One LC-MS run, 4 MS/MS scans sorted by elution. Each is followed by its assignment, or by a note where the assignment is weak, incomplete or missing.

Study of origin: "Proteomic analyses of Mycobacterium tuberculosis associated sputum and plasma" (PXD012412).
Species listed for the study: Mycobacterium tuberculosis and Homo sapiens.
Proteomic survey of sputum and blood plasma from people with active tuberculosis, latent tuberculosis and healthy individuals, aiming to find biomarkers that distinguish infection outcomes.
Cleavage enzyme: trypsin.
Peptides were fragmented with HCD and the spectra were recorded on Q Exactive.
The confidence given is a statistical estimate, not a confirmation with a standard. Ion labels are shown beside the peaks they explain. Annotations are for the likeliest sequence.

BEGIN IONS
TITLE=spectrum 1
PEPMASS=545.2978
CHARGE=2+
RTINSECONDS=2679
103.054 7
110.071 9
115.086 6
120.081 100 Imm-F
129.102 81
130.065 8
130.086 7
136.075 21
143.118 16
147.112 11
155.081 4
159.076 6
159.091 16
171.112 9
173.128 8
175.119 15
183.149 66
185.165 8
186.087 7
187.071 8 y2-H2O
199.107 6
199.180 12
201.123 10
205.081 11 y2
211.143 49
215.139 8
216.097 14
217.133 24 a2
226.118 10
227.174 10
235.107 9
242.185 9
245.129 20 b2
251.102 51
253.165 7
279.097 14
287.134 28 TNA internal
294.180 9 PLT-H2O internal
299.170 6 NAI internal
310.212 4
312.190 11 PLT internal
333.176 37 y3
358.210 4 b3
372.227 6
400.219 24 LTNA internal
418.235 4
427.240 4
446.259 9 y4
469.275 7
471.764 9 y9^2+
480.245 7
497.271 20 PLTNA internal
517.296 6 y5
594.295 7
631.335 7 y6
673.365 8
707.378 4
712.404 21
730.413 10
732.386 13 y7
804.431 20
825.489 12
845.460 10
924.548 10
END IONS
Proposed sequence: FPLTNAIKDA
Estimated confidence: 0.99
Share of listed intensity explained: 35% | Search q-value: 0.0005 | Species: Homo sapiens | Measured neutral mass: 1088.581 Da | Order not shown by the fragments: D9-A10

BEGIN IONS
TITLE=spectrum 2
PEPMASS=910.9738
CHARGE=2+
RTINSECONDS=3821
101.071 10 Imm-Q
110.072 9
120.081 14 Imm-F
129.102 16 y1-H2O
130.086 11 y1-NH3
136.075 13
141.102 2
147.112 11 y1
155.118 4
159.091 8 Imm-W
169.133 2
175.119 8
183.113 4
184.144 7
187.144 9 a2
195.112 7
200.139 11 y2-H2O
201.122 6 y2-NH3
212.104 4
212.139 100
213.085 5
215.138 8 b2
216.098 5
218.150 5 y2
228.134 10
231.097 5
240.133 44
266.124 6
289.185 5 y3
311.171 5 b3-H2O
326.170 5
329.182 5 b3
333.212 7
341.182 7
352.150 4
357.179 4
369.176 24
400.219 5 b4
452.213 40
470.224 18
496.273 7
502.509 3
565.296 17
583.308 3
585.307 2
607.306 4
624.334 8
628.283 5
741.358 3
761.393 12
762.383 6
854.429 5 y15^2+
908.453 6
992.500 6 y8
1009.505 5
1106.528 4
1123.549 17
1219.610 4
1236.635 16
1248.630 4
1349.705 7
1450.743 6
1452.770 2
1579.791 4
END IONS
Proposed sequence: ITNAETAKEWFLQAAK
Estimated confidence: 0.80
Alternative assignments: something else, probability 0.20
Measured neutral mass: 1819.933 Da

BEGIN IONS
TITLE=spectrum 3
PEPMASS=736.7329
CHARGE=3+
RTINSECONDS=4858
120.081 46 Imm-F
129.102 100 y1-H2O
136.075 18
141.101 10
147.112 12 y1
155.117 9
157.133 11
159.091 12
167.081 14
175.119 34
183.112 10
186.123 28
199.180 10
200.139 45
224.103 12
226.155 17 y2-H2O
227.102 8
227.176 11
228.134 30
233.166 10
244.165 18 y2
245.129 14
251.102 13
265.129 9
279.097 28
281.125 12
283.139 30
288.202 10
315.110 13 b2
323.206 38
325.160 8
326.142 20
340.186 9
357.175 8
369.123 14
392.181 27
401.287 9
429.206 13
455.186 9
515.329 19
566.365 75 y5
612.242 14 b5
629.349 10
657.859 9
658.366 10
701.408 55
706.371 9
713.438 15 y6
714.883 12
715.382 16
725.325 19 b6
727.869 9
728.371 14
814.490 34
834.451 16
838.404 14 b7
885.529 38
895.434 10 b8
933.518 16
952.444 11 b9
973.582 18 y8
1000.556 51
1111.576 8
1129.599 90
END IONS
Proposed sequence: [+57.0215]-C[+57.0215]PAPELLGGPSVFLFPPKPK
Estimated confidence: 0.60
Alternative assignments: something else, probability 0.40
Measured neutral mass: 2207.177 Da

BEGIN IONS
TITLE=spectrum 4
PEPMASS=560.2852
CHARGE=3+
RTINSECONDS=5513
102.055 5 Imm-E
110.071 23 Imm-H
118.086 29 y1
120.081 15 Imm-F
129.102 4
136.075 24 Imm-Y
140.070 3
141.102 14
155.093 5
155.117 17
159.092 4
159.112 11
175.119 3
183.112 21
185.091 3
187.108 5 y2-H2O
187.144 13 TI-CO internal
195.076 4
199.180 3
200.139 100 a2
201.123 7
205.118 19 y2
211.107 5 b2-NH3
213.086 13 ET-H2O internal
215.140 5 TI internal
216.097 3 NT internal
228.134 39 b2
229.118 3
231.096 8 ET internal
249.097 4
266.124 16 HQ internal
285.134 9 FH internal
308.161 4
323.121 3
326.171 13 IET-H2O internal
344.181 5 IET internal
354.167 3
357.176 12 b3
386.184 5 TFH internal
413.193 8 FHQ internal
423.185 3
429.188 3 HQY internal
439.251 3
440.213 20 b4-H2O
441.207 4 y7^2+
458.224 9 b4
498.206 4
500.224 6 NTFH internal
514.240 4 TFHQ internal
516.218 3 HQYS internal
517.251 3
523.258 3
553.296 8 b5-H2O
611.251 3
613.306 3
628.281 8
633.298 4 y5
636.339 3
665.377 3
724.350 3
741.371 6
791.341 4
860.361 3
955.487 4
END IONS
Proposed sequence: NIETIINTFHQYSV
Estimated confidence: 0.99
Share of listed intensity explained: 72% | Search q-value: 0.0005 | Species: Homo sapiens | Measured neutral mass: 1677.834 Da | Order not shown by the fragments: N1-I2, I5-N7, T8-F9, H10-Y12